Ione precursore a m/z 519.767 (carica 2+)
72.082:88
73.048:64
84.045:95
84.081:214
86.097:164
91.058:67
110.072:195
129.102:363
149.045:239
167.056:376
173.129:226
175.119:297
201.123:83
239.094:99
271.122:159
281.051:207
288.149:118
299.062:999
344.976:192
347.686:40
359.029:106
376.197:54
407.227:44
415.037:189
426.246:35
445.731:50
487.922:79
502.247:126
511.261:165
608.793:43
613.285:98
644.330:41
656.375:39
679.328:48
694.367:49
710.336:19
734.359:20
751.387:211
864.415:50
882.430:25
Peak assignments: 175.119 y1 | 751.387 y9 | 271.122 b2-17 | 288.149 b2 | 613.285 b7 | 376.197 y9^2 | 445.731 y10-17^2 | 864.415 b10 | 694.367 y8 | 347.686 y8^2 | 426.246 y4 | 734.359 y9-17 | 710.336 b8
Peptide matches:
- MRGPGGGPPGR - almost certain
Mods: none | Monoisotopic mass: 1037.5189 Da | Bonds covered: 5 of 10 | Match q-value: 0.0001 | Protein's organism: Mus musculus | Order not shown by the fragments: M1-R2, P4-G7, P9-G10

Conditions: The sample is from Mus musculus. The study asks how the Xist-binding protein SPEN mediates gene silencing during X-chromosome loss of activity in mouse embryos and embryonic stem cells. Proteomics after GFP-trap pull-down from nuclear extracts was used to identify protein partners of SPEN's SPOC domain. Experimental condition: material: nuclear extract; extract: GFP-trap immunoprecipitate. Digest: trypsin. Instrument: Q Exactive HF-X (fragmentation by HCD).